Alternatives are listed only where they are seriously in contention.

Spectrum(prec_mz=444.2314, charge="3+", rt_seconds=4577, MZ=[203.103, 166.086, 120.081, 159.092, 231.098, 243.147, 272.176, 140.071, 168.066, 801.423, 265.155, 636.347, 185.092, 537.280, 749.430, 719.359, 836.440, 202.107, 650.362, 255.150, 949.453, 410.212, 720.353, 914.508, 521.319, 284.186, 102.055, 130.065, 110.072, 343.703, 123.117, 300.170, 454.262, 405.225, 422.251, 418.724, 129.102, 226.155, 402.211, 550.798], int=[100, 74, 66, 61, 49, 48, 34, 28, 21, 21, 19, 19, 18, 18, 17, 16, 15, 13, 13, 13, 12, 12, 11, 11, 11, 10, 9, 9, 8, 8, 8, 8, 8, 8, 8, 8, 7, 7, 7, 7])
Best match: TEWLDGKHVVF
ID confidence: 99%
Explained intensity: 59% | Cleavages seen: 6 of 10 | Neutral mass: 1329.672 Da | Order not shown by the fragments: T1-E2, G6-V9
Peak identities:
  166.086 y_1 +F
  265.155 y_2 +V
  343.703 y_6++
  801.423 y_7 +D
  914.508 y_8 +L
  550.798 y_9++ +W
  231.098 b_2 +TE
  949.453 b_8-H2O
  203.103 a_2
  272.176 int WL-CO
  300.170 int WL
  422.251 int GKHV
  102.055 immonium E
  110.072 immonium H
  120.081 immonium F
  159.092 immonium W

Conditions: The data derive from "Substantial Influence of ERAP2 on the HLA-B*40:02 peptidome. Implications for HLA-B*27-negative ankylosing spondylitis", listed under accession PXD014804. The sample analysed here came from Homo sapiens. Protease digestion: not performed. Fragmentation by HCD; spectra measured on Q Exactive.